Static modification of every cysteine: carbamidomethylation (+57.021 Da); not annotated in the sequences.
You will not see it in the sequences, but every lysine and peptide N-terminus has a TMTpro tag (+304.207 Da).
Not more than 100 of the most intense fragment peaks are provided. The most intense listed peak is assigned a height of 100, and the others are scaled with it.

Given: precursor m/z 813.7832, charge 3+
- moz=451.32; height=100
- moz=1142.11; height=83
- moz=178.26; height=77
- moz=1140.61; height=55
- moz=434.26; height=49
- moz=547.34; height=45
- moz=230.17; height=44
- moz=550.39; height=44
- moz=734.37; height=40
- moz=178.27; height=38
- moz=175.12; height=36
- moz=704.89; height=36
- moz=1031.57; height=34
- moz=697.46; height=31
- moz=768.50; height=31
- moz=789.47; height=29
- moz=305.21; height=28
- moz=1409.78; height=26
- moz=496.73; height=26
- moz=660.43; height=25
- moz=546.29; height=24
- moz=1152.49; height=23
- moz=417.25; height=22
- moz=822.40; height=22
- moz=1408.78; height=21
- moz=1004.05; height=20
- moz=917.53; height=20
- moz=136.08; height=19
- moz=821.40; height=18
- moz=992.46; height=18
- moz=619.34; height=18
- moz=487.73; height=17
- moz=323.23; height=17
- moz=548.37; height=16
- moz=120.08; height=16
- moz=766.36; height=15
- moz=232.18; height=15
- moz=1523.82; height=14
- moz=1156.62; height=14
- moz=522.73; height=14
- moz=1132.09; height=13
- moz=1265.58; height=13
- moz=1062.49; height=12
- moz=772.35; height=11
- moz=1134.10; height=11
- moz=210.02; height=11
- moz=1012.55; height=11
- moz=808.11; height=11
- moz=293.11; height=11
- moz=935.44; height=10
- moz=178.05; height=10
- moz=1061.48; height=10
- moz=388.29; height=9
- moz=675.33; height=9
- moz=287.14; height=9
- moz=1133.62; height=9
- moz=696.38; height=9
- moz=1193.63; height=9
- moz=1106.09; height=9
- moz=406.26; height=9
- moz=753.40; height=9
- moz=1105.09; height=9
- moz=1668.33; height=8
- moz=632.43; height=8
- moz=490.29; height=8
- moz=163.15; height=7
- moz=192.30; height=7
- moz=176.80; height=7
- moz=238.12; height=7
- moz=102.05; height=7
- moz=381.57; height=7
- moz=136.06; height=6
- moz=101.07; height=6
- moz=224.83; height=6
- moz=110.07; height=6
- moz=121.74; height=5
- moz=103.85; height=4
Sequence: ELLEQNPGKFEELER - confident
Mass error: -1.0 ppm; Share of listed intensity explained: 34%; Bond coverage: 11 of 14; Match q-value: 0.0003; From protein: TBC1 domain family member 10B (Tbc1d10b, Q8BHL3); Position in protein: 364-378
Peak identities: Imm-Q at 101.07, Imm-E at 102.05, Imm-F at 120.08, y1+ at 175.12, y2-NH3+ at 287.14, intact tag at 305.21, a1+ at 406.26, y3+ at 417.25, b1+ at 434.26, y4+ at 546.29, b2+ at 547.34, y7-NH3++ at 619.34, a3+ at 632.43, b3+ at 660.43, y5+ at 675.33, y9-NH3++ at 696.38, y9++ at 704.89, y10-NH3++ at 753.40, b4+ at 789.47, precursor-NH3+++ at 808.11, y6+ at 822.40, b5+ at 917.53, b6+ at 1031.57, y9+ at 1408.78, y9+ isotope at 1409.78

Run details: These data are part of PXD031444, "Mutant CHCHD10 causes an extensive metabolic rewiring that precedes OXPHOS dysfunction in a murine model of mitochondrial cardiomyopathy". Organism(s): Mus musculus. Sample conditions: material: heart. Enzymatic digestion was performed using trypsin. Acquisition: HCD on Orbitrap Fusion Lumos.